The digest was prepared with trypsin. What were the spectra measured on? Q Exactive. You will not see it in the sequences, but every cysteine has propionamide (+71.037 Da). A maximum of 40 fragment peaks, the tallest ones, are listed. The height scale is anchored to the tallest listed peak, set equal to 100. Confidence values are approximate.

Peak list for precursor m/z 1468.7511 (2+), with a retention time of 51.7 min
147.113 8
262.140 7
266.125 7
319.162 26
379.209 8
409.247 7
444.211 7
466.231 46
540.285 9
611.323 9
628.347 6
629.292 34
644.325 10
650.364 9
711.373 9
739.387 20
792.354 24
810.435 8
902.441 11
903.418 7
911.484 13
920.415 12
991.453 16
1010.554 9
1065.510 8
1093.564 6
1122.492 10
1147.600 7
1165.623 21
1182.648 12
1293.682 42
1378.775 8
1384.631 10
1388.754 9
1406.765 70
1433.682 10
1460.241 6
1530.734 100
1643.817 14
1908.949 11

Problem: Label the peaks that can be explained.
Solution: 147.11 [y1 +K], 262.14 [y2 +D], 319.16 [y3 +G], 466.23 [y4 +F], 629.29 [y5 +Y], 792.35 [y6 +Y], 920.42 [y7 +Q], 991.45 [y8 +A], 1122.49 [y9 +M], 1433.68 [y12 +PTL], 1530.73 [y13 +P], 1643.82 [y14 +L], 1908.95 [y16 +HQ], 644.33 [b7], 1165.62 [b12], 1293.68 [b13 +Q], 1406.77 [b14 +L], 810.44 [b9-H2O], 911.48 [b10-H2O], 1010.55 [b11-H2O], 1388.75 [b14-H2O], 1378.78 [a14], 1460.24 [prec-NH3++], 266.13 [internal HQ], 379.21 [internal HQL], 409.25 [internal LPPT], 540.29 [internal PPTLM], 611.32 [internal PPTLMA]

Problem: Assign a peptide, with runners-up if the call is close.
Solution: VTLGGTDLATVHQLPPTLMAQYYFGDK, confident, 99%

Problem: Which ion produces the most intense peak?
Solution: The peak at m/z 1530.734 is the ion y13, which here means the last 13 residues (PPTLMAQYYFGDK), charge 1+.